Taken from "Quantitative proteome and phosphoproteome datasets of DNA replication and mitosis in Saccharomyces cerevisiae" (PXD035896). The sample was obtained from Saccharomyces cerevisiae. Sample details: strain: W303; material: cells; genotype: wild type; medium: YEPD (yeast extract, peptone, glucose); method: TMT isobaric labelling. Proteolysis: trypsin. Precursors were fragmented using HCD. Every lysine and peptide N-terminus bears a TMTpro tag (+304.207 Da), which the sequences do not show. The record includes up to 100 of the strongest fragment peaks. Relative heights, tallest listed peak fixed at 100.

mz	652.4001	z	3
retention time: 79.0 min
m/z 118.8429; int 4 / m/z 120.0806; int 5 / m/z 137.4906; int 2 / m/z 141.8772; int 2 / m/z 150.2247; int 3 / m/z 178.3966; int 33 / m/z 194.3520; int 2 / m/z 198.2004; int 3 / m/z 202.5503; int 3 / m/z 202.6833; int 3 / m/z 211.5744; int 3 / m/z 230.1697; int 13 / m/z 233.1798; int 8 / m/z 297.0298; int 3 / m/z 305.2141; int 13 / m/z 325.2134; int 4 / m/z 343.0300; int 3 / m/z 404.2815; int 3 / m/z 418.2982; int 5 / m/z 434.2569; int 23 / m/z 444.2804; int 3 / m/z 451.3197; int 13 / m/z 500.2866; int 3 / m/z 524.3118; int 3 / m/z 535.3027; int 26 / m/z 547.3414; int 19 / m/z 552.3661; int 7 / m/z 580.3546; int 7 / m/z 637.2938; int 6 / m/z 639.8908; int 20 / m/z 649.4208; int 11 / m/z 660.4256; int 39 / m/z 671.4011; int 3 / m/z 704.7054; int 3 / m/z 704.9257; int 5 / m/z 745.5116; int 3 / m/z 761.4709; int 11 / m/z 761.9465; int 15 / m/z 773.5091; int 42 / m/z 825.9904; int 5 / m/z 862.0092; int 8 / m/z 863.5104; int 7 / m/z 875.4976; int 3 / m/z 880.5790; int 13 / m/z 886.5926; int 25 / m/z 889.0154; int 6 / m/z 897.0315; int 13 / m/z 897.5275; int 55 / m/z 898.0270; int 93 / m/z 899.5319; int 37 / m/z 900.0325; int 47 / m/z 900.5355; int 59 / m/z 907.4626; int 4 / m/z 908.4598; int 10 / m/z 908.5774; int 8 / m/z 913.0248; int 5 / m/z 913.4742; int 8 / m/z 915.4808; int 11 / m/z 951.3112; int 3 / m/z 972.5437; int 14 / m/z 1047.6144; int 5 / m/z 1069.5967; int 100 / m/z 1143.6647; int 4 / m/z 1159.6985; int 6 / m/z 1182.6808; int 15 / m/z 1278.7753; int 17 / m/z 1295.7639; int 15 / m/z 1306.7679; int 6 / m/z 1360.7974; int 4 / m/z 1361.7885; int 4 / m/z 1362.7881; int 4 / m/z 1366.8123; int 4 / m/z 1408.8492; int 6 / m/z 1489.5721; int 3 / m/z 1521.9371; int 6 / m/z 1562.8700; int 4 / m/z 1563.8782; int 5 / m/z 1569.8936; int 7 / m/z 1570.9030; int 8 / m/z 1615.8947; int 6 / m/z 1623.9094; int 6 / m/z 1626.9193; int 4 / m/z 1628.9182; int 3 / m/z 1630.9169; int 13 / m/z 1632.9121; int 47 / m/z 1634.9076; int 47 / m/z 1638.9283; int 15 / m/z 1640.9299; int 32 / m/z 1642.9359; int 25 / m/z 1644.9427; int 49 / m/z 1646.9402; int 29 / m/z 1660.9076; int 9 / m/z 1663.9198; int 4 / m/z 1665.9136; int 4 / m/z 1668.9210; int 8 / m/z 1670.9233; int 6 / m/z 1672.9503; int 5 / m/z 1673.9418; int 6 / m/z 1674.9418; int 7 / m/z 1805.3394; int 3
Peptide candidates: unknown